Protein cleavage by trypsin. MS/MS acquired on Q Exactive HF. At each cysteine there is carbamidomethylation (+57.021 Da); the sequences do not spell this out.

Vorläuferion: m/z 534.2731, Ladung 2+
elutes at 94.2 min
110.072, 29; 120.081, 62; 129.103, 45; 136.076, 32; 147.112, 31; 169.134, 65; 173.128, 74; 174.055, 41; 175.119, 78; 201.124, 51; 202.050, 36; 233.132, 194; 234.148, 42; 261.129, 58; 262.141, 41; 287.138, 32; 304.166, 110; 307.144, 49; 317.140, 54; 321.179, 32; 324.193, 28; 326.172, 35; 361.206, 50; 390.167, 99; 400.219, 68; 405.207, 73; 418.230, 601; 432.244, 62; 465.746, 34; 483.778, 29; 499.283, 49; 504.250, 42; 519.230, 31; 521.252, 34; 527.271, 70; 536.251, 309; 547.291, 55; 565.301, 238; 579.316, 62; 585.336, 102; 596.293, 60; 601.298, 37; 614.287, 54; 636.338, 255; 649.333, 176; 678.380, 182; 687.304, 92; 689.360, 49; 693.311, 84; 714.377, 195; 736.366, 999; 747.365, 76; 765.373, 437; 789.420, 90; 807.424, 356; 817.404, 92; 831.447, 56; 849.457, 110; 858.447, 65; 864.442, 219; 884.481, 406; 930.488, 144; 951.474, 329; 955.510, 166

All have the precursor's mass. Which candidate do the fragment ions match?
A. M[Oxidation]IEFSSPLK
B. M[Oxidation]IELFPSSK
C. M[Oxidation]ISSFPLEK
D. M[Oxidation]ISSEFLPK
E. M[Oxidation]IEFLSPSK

Option B, M[Oxidation]IELFPSSK.

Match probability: 0.90
Fragment ions:
m/z 147.11: y1
m/z 234.15: y2
m/z 321.18: y3
m/z 418.23: y4
m/z 565.30: y5
m/z 678.38: y6
m/z 807.42: y7
m/z 261.13: b2
m/z 390.17: b3
m/z 747.37: b6
m/z 129.10: y1-H2O
m/z 400.22: y4-H2O
m/z 547.29: y5-H2O
m/z 789.42: y7-H2O
m/z 326.17: b3-CH4SO
m/z 233.13: a2
m/z 120.08: immonium F